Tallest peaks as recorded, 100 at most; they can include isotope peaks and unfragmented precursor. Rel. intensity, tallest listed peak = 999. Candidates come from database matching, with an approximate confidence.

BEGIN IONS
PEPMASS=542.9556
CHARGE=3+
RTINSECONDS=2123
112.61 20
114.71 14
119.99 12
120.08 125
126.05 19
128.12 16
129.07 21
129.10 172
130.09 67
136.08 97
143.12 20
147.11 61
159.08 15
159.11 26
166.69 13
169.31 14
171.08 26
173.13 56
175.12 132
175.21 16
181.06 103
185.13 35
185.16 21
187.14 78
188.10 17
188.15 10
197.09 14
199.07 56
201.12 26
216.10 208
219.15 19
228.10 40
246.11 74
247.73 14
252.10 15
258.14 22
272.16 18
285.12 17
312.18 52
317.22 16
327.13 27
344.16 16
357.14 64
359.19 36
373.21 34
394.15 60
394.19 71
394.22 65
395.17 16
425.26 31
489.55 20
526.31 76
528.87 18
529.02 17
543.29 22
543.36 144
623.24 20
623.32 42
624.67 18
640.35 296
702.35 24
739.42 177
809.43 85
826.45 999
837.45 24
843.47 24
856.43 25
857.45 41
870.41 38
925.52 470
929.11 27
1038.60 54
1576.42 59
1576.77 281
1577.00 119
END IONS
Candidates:
1. SQQSSALVSVNTIHR, 99%
PTMs: none
Chemical formula: C67H115N23O24
Theoretical neutral mass: 1625.8485 Da
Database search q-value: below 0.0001
Measured neutral mass: 1625.845 Da
Fragment ions:
159.08 → internal SA
175.12 → y1
185.13 → internal AL
188.10 → a2
199.07 → b2-NH3
216.10 → b2
228.10 → internal SSA-H2O
246.11 → internal SSA
272.16 → internal SAL
312.18 → y2
327.13 → b3-NH3
344.16 → b3
359.19 → internal SSAL
425.26 → y3
526.31 → y4
623.32 → y5-NH3
640.35 → y5
702.35 → b7
739.42 → y6
809.43 → y7-NH3
826.45 → y7
925.52 → y8
1038.60 → y9

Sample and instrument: The sample was obtained from Schistosoma mansoni. Proteins were proteolysed with trypsin. The instrument used was Q Exactive HF.